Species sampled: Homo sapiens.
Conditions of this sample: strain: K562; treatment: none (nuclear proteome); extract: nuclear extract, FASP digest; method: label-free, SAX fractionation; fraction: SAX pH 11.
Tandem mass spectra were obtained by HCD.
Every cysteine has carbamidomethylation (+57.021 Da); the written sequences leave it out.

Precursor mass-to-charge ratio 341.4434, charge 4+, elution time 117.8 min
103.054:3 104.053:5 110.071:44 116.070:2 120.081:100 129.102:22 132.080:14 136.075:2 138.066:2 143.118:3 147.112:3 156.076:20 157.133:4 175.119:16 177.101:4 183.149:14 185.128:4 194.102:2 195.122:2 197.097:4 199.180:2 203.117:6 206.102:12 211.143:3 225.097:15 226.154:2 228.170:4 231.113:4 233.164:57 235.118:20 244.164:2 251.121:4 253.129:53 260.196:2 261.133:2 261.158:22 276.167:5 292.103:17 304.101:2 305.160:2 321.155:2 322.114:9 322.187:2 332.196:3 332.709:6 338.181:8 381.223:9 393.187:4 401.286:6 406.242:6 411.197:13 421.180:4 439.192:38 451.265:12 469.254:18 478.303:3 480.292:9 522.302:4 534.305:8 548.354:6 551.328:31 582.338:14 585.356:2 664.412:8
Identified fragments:
Imm-H: 110.07
Imm-F: 120.08
y1-18: 138.07
y1: 156.08
internal LA-28: 157.13
internal LA: 185.13
b2: 225.10
internal KP: 226.15
internal VK: 228.17
internal LF-28: 233.16
y2-18: 235.12
y2: 253.13
internal LF: 261.16
y5^2: 276.17
b3-18: 322.11
internal FLA: 332.20
y6^2: 332.71
y3: 381.22
y7^2: 406.24
a4: 411.20
b4-18: 421.18
b4: 439.19
y4: 480.29
y5-17: 534.31
y5: 551.33
y6: 664.41
Rank 1: HSDVLFLAVKPH
Estimated confidence: 0.99
Modifications: none
Monoisotopic mass: 1361.7456 Da
Intensity explained: 68%
Bonds covered: 9 of 11
Order not shown by the fragments: H1-S2, D3-V4